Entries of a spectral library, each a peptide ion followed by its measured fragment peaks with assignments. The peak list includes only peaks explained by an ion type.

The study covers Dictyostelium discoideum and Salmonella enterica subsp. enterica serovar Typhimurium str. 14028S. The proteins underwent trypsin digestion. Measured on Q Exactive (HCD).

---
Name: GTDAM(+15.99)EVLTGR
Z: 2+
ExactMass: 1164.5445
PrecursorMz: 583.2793
mz_array: [102.055, 131.081, 141.065, 159.076, 175.118, 197.128, 215.139, 217.080, 232.139, 256.092, 274.102, 327.130, 333.186, 345.139, 379.211, 411.208, 428.178, 446.271, 545.339, 551.279, 574.267, 674.381, 757.422, 821.417, 828.449, 892.448]
intensity_array: [226, 266, 328, 291, 483, 95, 442, 67, 327, 392, 350, 69, 527, 104, 86, 73, 65, 936, 663, 104, 329, 999, 383, 446, 235, 105]
ion: ["immonium E", "a2", "b2-H2O", "b2", "y1", "LT-H2O internal", "LT internal", "TD internal", "y2", "b3-H2O", "b3", "b4-H2O", "y3", "b4", "y7-CH4SO^2+", "y7^2+", "b5-CH4SO", "y4", "y5", "prec-CH4SO^2+", "prec-H2O^2+", "y6", "y7-CH4SO", "y7", "y8-CH4SO", "y8"]
Estimated probability: 99%

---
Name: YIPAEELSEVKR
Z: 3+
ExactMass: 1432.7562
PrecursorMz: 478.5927
mz_array: [102.055, 136.075, 141.102, 169.097, 173.092, 175.118, 201.087, 201.644, 249.159, 259.091, 277.154, 298.139, 303.212, 309.680, 330.129, 386.542, 402.281, 427.181, 486.260, 495.265, 530.784, 531.322, 540.265, 570.302, 579.309, 618.355, 731.439, 860.481, 971.511, 989.522, 1060.560]
intensity_array: [49, 999, 306, 293, 49, 309, 75, 40, 888, 40, 92, 139, 60, 53, 47, 455, 96, 159, 107, 98, 204, 46, 58, 48, 499, 323, 203, 185, 33, 259, 198]
ion: ["immonium E", "immonium Y", "PA-CO internal", "PA internal", "AE-CO internal", "y1", "AE internal", "y3^2+", "a2", "EE internal", "b2", "PAE internal", "y2", "y5^2+", "AEE internal", "y10^3+", "y3", "PAEE internal", "y8-H2O^2+", "y8^2+", "y9^2+", "y4", "PAEEL internal", "y10-H2O^2+", "y10^2+", "y5", "y6", "y7", "y8-H2O", "y8", "y9"]
Estimated probability: 99%

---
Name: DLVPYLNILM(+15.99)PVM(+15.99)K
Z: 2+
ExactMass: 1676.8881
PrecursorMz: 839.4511
mz_array: [129.102, 136.075, 201.123, 229.118, 233.128, 261.123, 294.148, 374.204, 426.267, 488.248, 490.268, 601.330, 637.302, 675.858, 686.389, 750.378, 913.507, 977.497, 1090.583]
intensity_array: [147, 305, 687, 999, 643, 663, 141, 94, 121, 340, 664, 145, 129, 134, 119, 436, 100, 362, 354]
ion: ["y1-H2O", "immonium Y", "a2", "b2", "PY-CO internal", "PY internal", "y2", "PYL internal", "y4-CH4SO", "PYLN internal", "y4", "PYLNI internal", "y5", "y11^2+", "y6-CH4SO", "y6", "y8-CH4SO", "y8", "y9"]
Estimated probability: 99%

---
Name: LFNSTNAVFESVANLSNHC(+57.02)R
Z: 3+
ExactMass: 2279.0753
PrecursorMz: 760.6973
mz_array: [120.081, 173.128, 174.087, 175.118, 201.123, 202.082, 216.097, 228.134, 233.164, 261.159, 262.117, 277.117, 285.155, 287.133, 335.149, 374.162, 472.206, 579.269, 586.249, 643.796, 673.280, 717.324, 717.824, 766.860, 786.360, 802.374, 900.400, 953.429, 971.443, 1070.496, 1157.524, 1286.565, 1433.657]
intensity_array: [999, 39, 42, 147, 45, 58, 44, 39, 805, 271, 115, 58, 47, 50, 126, 56, 45, 138, 48, 39, 267, 126, 157, 64, 62, 56, 160, 67, 337, 71, 178, 178, 341]
ion: ["immonium F", "LS-CO internal", "NS-CO internal", "y1", "LS internal", "NS internal", "TN internal", "NL internal", "a2", "b2", "FN internal", "FE internal", "NAV internal", "TNA internal", "y2", "STNA internal", "y3", "y10^2+", "y4", "y11^2+", "y5", "y12^2+", "y12^2+ isotope", "y13^2+", "y6", "y14^2+", "y7", "y17^2+", "y8", "y9", "y10", "y11", "y12"]
Estimated probability: 99%

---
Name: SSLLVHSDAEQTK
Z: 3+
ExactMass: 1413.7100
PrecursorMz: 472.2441
mz_array: [101.071, 102.055, 110.071, 129.102, 130.086, 147.076, 147.113, 173.128, 175.071, 199.180, 201.123, 209.140, 227.175, 237.136, 248.160, 270.145, 288.155, 314.207, 350.218, 358.206, 359.192, 449.205, 458.211, 498.741, 505.260, 507.744, 555.281, 564.287, 576.300, 620.830, 664.338, 691.320, 760.342, 778.356, 897.402, 915.413, 1014.476]
intensity_array: [117, 309, 434, 352, 181, 629, 237, 182, 310, 248, 126, 46, 253, 202, 173, 182, 40, 101, 109, 43, 36, 266, 999, 177, 38, 302, 52, 244, 158, 228, 83, 143, 37, 532, 35, 336, 151]
ion: ["immonium Q", "immonium E", "immonium H", "y1-H2O", "y1-NH3", "a2", "y1", "SL-CO internal", "b2", "LL-CO internal", "SL internal", "VH-CO internal", "LL internal", "VH internal", "y2", "b3-H2O", "b3", "SLL internal", "LVH internal", "y3-H2O", "y3-NH3", "y8-H2O^2+", "y8^2+", "y9-H2O^2+", "y4", "y9^2+", "y10-H2O^2+", "y10^2+", "y5", "y11^2+", "y12^2+", "y6", "y7-H2O", "y7", "y8-H2O", "y8", "y9"]
Estimated probability: 99%